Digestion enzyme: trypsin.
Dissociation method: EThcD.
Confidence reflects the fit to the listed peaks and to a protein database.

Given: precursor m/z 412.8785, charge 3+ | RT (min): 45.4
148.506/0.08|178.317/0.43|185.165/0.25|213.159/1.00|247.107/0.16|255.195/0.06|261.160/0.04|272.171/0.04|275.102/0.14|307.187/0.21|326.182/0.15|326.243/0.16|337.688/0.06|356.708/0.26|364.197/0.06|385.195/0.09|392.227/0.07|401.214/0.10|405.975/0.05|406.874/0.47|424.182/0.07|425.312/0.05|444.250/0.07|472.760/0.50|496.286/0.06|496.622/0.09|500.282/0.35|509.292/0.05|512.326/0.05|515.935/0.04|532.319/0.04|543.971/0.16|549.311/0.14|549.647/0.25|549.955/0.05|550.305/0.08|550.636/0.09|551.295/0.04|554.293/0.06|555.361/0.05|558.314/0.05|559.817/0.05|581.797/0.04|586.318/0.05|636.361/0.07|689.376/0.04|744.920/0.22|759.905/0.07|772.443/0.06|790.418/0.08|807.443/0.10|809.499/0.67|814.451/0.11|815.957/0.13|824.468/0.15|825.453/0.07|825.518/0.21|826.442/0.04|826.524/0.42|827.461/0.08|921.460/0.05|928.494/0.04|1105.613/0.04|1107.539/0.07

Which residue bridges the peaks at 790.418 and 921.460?
Measured gap 131.042 versus residue mass 131.040: a match to methionine (M).

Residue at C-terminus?
It is lysine (K).

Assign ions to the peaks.
275.10	b2-H2O
337.69	y5++
406.87	prec-H2O+++
424.18	c4
444.25	y7++
472.76	y8++
554.29	y9++
790.42	c7
814.45	z6
921.46	c8
928.49	z8
1107.54	c9

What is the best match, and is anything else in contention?
EYGGRPLMWK [near certain, 99%]